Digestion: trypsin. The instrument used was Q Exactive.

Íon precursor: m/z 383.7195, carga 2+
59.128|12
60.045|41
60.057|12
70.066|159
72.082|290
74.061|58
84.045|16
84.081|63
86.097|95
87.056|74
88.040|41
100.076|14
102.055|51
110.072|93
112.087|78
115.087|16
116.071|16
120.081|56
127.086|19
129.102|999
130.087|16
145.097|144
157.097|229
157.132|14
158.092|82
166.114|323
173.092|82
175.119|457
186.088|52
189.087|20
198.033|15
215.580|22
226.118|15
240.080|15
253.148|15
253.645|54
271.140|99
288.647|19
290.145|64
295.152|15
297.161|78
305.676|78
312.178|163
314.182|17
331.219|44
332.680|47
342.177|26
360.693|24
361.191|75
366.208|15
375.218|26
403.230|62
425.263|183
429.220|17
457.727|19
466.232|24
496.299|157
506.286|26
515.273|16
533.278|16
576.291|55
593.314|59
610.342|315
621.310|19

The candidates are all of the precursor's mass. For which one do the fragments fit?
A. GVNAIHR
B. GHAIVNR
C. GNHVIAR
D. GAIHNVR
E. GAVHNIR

Candidate A.

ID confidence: very high
Peak identities:
| m/z | ion |
|---|---|
| 175.12 | y1 |
| 312.18 | y2 |
| 425.26 | y3 |
| 496.30 | y4 |
| 610.34 | y5 |
| 305.68 | y5^2 |
| 157.10 | b2 |
| 271.14 | b3 |
| 342.18 | b4 |
| 158.09 | y1-NH3 |
| 295.15 | y2-NH3 |
| 593.31 | y5-NH3 |
| 297.16 | y5-NH3^2 |
| 129.10 | a2 |
| 314.18 | a4 |
| 186.09 | internal-NA |
| 72.08 | Imm-V |
| 86.10 | Imm-L/I |
| 87.06 | Imm-N |
| 110.07 | Imm-H |
| 112.09 | Imm-R-NH3 |